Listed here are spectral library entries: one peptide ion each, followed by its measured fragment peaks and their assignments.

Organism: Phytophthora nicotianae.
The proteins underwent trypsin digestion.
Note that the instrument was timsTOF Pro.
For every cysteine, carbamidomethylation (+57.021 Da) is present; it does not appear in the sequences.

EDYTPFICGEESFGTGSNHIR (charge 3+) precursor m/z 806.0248
408.14=0.037 b3;
445.17=0.011;
463.19=0.019;
481.20=0.021 a4;
491.18=0.060 b4-H2O;
492.17=0.020;
509.19=0.086 b4;
518.25=0.016 PFIC internal;
539.31=0.011 y4;
588.25=0.014;
683.37=0.014 y6;
735.29=0.010 b6-H2O;
784.41=0.018 y7;
800.68=0.014;
841.43=0.045 y8;
848.37=0.015 b7-H2O;
866.40=0.025 b7;
886.38=0.014;
905.91=0.030 y16 2+;
954.44=0.116 y17 2+;
955.94=0.017;
977.93=0.014;
988.50=0.022 y9;
1004.97=0.015 y18 2+;
1075.54=0.020 y10;
1086.50=0.011 y19 2+;
1204.57=0.012 y11;
1390.66=0.045 y13;
1550.67=0.177 y14;
1663.75=0.040 y15;
1811.82=0.033;
1889.85=0.017 y17-H2O;
1907.87=1.000 y17;
2008.93=0.207 y18;
2054.94=0.019;
2171.99=0.088 y19;
2174.98=0.012;
2381.02=0.041;
2398.03=0.060;
2416.05=0.048 prec
Conf.: 99%

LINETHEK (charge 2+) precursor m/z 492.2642
285.13=0.017;
379.18=0.010 y6 2+;
403.20=0.010;
413.22=0.037 y3;
435.72=0.086 y7 2+;
436.21=0.012;
479.20=0.013;
482.20=0.048 NETH internal;
483.75=0.033 prec-NH3 2+;
484.17=0.012;
514.27=0.051 y4;
525.30=0.010;
571.30=0.011 b5;
595.26=0.022;
611.24=0.066;
643.31=0.053 y5;
704.30=0.010;
722.34=0.014;
739.34=0.026 y6-H2O;
740.34=0.094 y6-NH3;
742.35=0.024;
757.35=1.000 y6;
768.32=0.030;
826.44=0.016;
852.40=0.052;
870.44=0.199 y7;
870.54=0.014;
880.40=0.055;
882.46=0.014;
929.38=0.016;
983.52=0.161 prec
Conf.: 99%

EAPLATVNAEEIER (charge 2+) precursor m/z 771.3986
383.22=0.034;
393.21=0.028 b4-H2O;
411.23=0.021 b4;
464.26=0.014 b5-H2O;
482.26=0.053 b5;
546.29=0.029 y4;
559.26=0.024;
565.29=0.035 b6-H2O;
583.32=0.032;
593.28=0.020;
646.35=0.037;
662.36=0.021 y12-H2O 2+;
662.86=0.046;
664.37=0.081 b7-H2O;
665.36=0.036;
675.34=0.036 y5;
682.38=0.019 b7;
706.88=0.031 y13 2+;
723.36=0.022;
746.38=0.039 y6;
773.40=0.041;
860.41=0.168 y7;
863.55=0.015;
953.43=0.015;
959.49=0.092 y8;
1060.54=0.214 y9;
1070.51=0.026;
1125.54=0.016 b11;
1131.57=0.149 y10;
1244.65=0.050 y11;
1341.72=1.000 y12;
1479.71=0.023;
1496.79=0.037;
1500.72=0.030;
1505.76=0.118;
1522.72=0.042;
1524.76=0.131;
1542.79=0.021;
1544.78=0.120;
1830.03=0.017
Conf.: 99%

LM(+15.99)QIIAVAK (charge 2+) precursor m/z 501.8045
218.15=0.113 y2;
261.13=0.055;
316.74=0.046;
317.22=0.106 y3;
324.17=0.062;
338.21=0.069;
388.26=0.025 y4;
389.19=0.040 b3;
389.76=0.076;
426.27=0.127 QIIA internal;
436.26=0.051;
445.26=0.156 y8 2+;
453.26=0.108;
461.29=0.126;
469.82=0.087;
496.29=0.017;
573.30=0.045;
578.40=0.046;
596.38=0.042;
610.43=0.040;
614.42=0.156 y6;
615.71=0.033;
622.40=0.031;
644.38=0.094;
668.42=0.048;
674.43=0.031;
708.37=0.032;
724.47=0.044;
725.46=0.316 y7-NH3;
740.43=0.033;
742.48=1.000 y7;
745.97=0.035;
752.47=0.074;
798.50=0.078;
825.52=0.036 y8-CH4SO;
872.56=0.041;
873.53=0.097;
889.52=0.292 y8;
1005.68=0.089
Conf.: 99%

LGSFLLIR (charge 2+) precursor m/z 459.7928
274.12=0.012;
288.21=0.012 y2;
359.21=0.013;
377.22=0.019 a4;
401.29=0.122 y3;
405.22=0.023 b4;
497.36=0.016;
500.30=0.011;
514.37=0.309 y4;
518.30=0.018 b5;
661.44=0.222 y5;
671.42=0.016;
708.42=0.020;
730.46=0.018 y6-H2O;
748.47=0.505 y6;
787.49=0.127 y7-H2O;
805.50=1.000 y7;
900.57=0.039;
1262.76=0.015;
1575.96=0.010;
1610.29=0.010
Conf.: 99%

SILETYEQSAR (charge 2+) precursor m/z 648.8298
314.21=0.073 b3;
333.19=0.039 y3;
377.17=0.029;
397.24=0.020;
415.26=0.030;
428.21=0.016;
443.26=0.045;
461.25=0.049 y4;
508.26=0.031;
516.30=0.030 a5;
531.26=0.020;
535.81=0.022;
540.28=0.017;
544.30=0.045 b5;
556.28=0.018;
590.29=0.277 y5;
592.29=0.027;
617.31=0.018;
671.36=0.017;
690.35=0.028;
736.33=0.017 y6-NH3;
753.35=0.474 y6;
807.39=0.036;
836.40=0.041 b7;
854.41=1.000 y7;
864.41=0.016;
920.49=0.037;
940.49=0.019;
965.43=0.098 y8-H2O;
983.45=0.801 y8;
1053.54=0.021;
1078.52=0.124 y9-H2O;
1096.53=0.822 y9;
1260.65=0.024;
1277.63=0.052;
1279.65=0.129;
1296.65=0.189 prec;
1298.68=0.086;
1300.65=0.050;
2164.86=0.018
Conf.: 99%